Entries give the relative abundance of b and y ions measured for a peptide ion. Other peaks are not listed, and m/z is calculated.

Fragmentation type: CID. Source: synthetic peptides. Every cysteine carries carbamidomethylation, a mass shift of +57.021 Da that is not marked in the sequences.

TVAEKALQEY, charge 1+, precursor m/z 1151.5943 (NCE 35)
401.203 : 50 (b4)
439.182 : 20 (y3)
529.298 : 90 (b5)
552.266 : 30 (y4)
600.335 : 320 (b6)
623.304 : 30 (y5)
713.419 : 579 (b7)
751.398 : 190 (y6)
841.478 : 609 (b8)
880.441 : 140 (y7)
951.478 : 250 (y8)
970.520 : 999 (b9)

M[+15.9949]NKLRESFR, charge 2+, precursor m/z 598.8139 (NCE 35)
175.119 : 160 (y1)
262.086 : 70 (b2)
322.187 : 120 (y2)
330.187 : 50 (b5(2+))
347.685 : 30 (y5(2+))
390.181 : 70 (b3)
394.708 : 30 (b6(2+))
404.227 : 80 (y6(2+))
409.219 : 999 (y3)
438.224 : 90 (b7(2+))
468.275 : 230 (y7(2+))
503.265 : 110 (b4)
511.758 : 110 (b8(2+))
525.296 : 270 (y8(2+))
538.262 : 420 (y4)
659.366 : 160 (b5)
694.363 : 140 (y5)
788.408 : 649 (b6)
807.447 : 60 (y6)
875.440 : 90 (b7)
935.542 : 70 (y7)
1022.509 : 529 (b8)
1049.585 : 70 (y8)

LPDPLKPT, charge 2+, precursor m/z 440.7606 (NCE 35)
211.144 : 80 (b2)
217.118 : 130 (y2)
278.179 : 30 (y5(2+))
326.171 : 230 (b3)
335.692 : 100 (y6(2+))
345.213 : 30 (y3)
381.231 : 90 (b7(2+))
384.219 : 999 (y7(2+))
423.224 : 70 (b4)
458.297 : 20 (y4)
536.308 : 30 (b5)
555.350 : 370 (y5)
664.403 : 140 (b6)
670.377 : 200 (y6)
761.456 : 20 (b7)
767.430 : 70 (y7)

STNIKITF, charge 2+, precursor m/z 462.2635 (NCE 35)
166.086 : 488 (y1)
189.087 : 333 (b2)
267.134 : 266 (y2)
303.130 : 111 (b3)
368.224 : 178 (y6(2+))
379.724 : 133 (b7(2+))
380.218 : 89 (y3)
416.214 : 333 (b4)
418.747 : 89 (y7(2+))
508.313 : 533 (y4)
544.309 : 44 (b5)
621.397 : 289 (y5)
657.393 : 311 (b6)
735.440 : 999 (y6)
758.441 : 910 (b7)

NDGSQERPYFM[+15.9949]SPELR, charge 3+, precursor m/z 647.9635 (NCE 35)
230.077 : 70 (b2)
287.099 : 20 (b3)
288.203 : 60 (y2)
374.131 : 50 (b4)
448.221 : 30 (y7(2+))
502.189 : 30 (b5)
514.298 : 80 (y4)
524.228 : 30 (b9(2+))
578.279 : 150 (y9(2+))
597.762 : 40 (b10(2+))
601.330 : 130 (y5)
631.232 : 60 (b6)
656.329 : 120 (y10(2+))
671.280 : 60 (b11(2+))
714.796 : 30 (b12(2+))
720.851 : 410 (y11(2+))
748.366 : 70 (y6)
784.880 : 440 (y12(2+))
787.333 : 50 (b7)
827.844 : 210 (b14(2+))
856.907 : 999 (y14(2+))
884.386 : 10 (b8)
895.434 : 30 (y7)
914.420 : 80 (y15(2+))
1047.449 : 10 (b9)
1155.550 : 10 (y9)

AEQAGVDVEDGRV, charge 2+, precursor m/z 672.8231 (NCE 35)
201.087 : 20 (b2)
274.187 : 10 (y2)
329.146 : 140 (b3)
331.209 : 130 (y3)
400.183 : 210 (b4)
444.725 : 20 (y8(2+))
446.236 : 160 (y4)
457.204 : 100 (b5)
473.235 : 20 (y9(2+))
508.754 : 20 (y10(2+))
556.273 : 779 (b6)
572.783 : 569 (y11(2+))
575.278 : 400 (y5)
614.284 : 869 (b12(2+))
637.305 : 140 (y12(2+))
770.368 : 190 (b8)
789.374 : 999 (y7)
888.442 : 220 (y8)
899.411 : 120 (b9)
945.464 : 569 (y9)
1014.437 : 80 (b10)
1016.501 : 340 (y10)
1144.559 : 50 (y11)

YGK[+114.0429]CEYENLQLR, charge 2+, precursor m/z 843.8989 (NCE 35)
288.203 : 120 (y2)
386.719 : 20 (y6(2+))
416.262 : 360 (y3)
463.230 : 569 (b3)
468.251 : 40 (y7(2+))
522.708 : 10 (b7(2+))
529.346 : 270 (y4)
532.772 : 40 (y8(2+))
623.261 : 230 (b4)
643.389 : 589 (y5)
700.301 : 20 (b10(2+))
733.856 : 999 (y10(2+))
752.303 : 360 (b5)
756.843 : 20 (b11(2+))
762.367 : 250 (y11(2+))
772.431 : 609 (y6)
915.367 : 270 (b6)
935.495 : 639 (y7)
1044.409 : 280 (b7)
1064.537 : 569 (y8)
1158.452 : 70 (b8)
1224.568 : 949 (y9)
1271.536 : 340 (b9)
1399.595 : 140 (b10)
1512.679 : 220 (b11)

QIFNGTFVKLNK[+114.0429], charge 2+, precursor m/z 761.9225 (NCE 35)
242.150 : 60 (b2)
261.156 : 340 (y1)
375.199 : 190 (y2)
389.218 : 220 (b3)
431.761 : 20 (y6(2+))
482.285 : 50 (y7(2+))
488.283 : 190 (y3)
503.261 : 400 (b4)
510.795 : 30 (y8(2+))
518.285 : 60 (b9(2+))
560.283 : 80 (b5)
567.817 : 70 (y9(2+))
574.827 : 70 (b10(2+))
616.378 : 569 (y4)
631.848 : 999 (b11(2+))
641.351 : 270 (y10(2+))
661.330 : 70 (b6)
697.893 : 230 (y11(2+))
715.446 : 270 (y5)
808.399 : 100 (b7)
862.515 : 310 (y6)
907.467 : 160 (b8)
963.562 : 110 (y7)
1020.584 : 220 (y8)
1035.562 : 80 (b9)
1134.627 : 110 (y9)
1148.646 : 70 (b10)
1262.689 : 100 (b11)
1281.695 : 240 (y10)
1394.779 : 30 (y11)

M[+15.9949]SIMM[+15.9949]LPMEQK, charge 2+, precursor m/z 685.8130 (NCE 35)
235.075 : 107 (b2)
275.171 : 107 (y2)
348.159 : 321 (b3)
404.214 : 107 (y3)
479.199 : 71 (b4)
512.237 : 71 (y8(2+))
535.254 : 71 (y4)
568.779 : 107 (y9(2+))
626.235 : 143 (b5)
632.307 : 999 (y5)
739.319 : 268 (b6)
745.391 : 339 (y6)
836.371 : 36 (b7)
892.427 : 285 (y7)
967.412 : 232 (b8)
1023.467 : 731 (y8)
1096.455 : 250 (b9)
1136.551 : 161 (y9)
1223.583 : 18 (y10)
1224.513 : 196 (b10)

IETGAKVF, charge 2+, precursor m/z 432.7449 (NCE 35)
166.086 : 80 (y1)
243.134 : 559 (b2)
265.155 : 30 (y2)
311.682 : 20 (y6(2+))
344.182 : 80 (b3)
350.205 : 10 (b7(2+))
376.203 : 20 (y7(2+))
393.250 : 20 (y3)
401.203 : 30 (b4)
464.287 : 10 (y4)
472.240 : 10 (b5)
521.308 : 110 (y5)
600.335 : 30 (b6)
622.356 : 999 (y6)
699.404 : 120 (b7)
751.398 : 40 (y7)

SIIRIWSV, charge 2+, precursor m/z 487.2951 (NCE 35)
201.123 : 200 (b2)
205.118 : 450 (y2)
314.207 : 40 (b3)
385.240 : 40 (b6(2+))
387.237 : 60 (y6(2+))
391.198 : 240 (y3)
428.756 : 689 (b7(2+))
443.779 : 50 (y7(2+))
470.309 : 320 (b4)
504.282 : 50 (y4)
583.393 : 250 (b5)
660.383 : 110 (y5)
769.472 : 999 (b6)
773.467 : 739 (y6)
856.504 : 300 (b7)

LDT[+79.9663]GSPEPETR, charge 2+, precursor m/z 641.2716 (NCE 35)
229.118 : 30 (b2)
276.167 : 70 (y2)
364.682 : 30 (y6(2+))
405.209 : 20 (y3)
408.198 : 10 (y7(2+))
410.132 : 100 (b3)
436.709 : 10 (y8(2+))
467.154 : 50 (b4)
502.262 : 370 (y4)
527.216 : 140 (y9(2+))
554.186 : 350 (b5)
584.730 : 380 (y10(2+))
728.357 : 999 (y6)
780.281 : 100 (b7)
815.389 : 40 (y7)
872.411 : 100 (y8)
877.334 : 10 (b8)
1006.377 : 40 (b9)
1053.425 : 70 (y9)
1107.424 : 10 (b10)

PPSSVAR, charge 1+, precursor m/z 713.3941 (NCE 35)
246.156 : 68 (y2)
282.145 : 386 (b3)
345.224 : 136 (y3)
369.177 : 227 (b4)
432.257 : 386 (y4)
468.245 : 681 (b5)
519.289 : 954 (y5)
539.282 : 999 (b6)
616.341 : 454 (y6)

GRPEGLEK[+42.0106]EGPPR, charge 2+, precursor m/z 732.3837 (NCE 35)
214.130 : 50 (b2)
272.172 : 20 (y2)
311.183 : 30 (b3)
369.224 : 90 (y3)
370.190 : 10 (b7(2+))
426.246 : 839 (y4)
427.722 : 50 (y7(2+))
440.225 : 250 (b4)
497.247 : 30 (b5)
548.275 : 20 (b10(2+))
555.289 : 70 (y5)
577.296 : 50 (y10(2+))
596.801 : 10 (b11(2+))
610.331 : 60 (b6)
625.822 : 340 (y11(2+))
645.328 : 20 (b12(2+))
703.873 : 40 (y12(2+))
725.394 : 320 (y6)
739.373 : 140 (b7)
854.437 : 120 (y7)
909.479 : 90 (b8)
967.521 : 60 (y8)
1024.542 : 649 (y9)
1038.521 : 999 (b9)
1095.543 : 300 (b10)
1153.585 : 40 (y10)
1192.596 : 20 (b11)
1250.638 : 839 (y11)
1289.648 : 20 (b12)